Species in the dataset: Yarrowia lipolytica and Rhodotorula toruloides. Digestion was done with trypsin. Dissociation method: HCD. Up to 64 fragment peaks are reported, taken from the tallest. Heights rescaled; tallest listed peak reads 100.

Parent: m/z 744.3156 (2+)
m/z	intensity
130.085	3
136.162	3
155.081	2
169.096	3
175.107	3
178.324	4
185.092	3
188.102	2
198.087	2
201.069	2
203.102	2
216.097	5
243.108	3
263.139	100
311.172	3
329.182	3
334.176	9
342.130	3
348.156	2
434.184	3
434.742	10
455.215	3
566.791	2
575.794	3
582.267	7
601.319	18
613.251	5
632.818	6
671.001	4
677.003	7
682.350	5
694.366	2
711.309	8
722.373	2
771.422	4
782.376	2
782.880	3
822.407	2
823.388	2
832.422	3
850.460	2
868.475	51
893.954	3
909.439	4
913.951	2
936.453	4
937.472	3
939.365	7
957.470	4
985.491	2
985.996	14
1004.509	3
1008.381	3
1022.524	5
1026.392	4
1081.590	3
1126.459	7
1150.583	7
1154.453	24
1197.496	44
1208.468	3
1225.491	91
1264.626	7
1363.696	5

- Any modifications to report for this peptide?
  Yes. Modification(s): N-ethylmaleimide on C6.

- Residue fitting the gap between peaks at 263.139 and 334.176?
  The spacing of 71.037 matches alanine (A), whose residue mass is 71.037.

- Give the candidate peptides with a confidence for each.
  RYFDEC(+125.05)SQAPF
Certainty: near certain
Alternative assignments: none

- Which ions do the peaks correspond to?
  169.096 (internal AP) | 188.102 (internal SQ-28) | 198.087 (internal SQ-18) | 216.097 (internal SQ) | 263.139 (y2) | 334.176 (y3) | 582.267 (b4) | 613.251 (b9^2) | 711.309 (b5) | 939.365 (b6) | 1008.381 (b7-18) | 1026.392 (b7) | 1126.459 (a8) | 1154.453 (b8) | 1197.496 (a9) | 1208.468 (b9-17) | 1225.491 (b9)

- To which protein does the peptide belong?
  BY PROTMAP: gi|472582650|gb|EMS20328.1| glycoside hydrolase family 18 protein [Rhodosporidium toruloides NP11] gi|647399029|emb|CDR43393.1| RHTO0S08e01332g1_1 [Rhodosporidium toruloides] (FGENESH: predicted gene_5.310, A0A0K3CAX9, Rhodotorula toruloides), residues 342 to 352; number of other genes with the same peptide: 1.

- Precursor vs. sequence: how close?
  With a calculated m/z of 744.3166, the error comes to -1.4 ppm.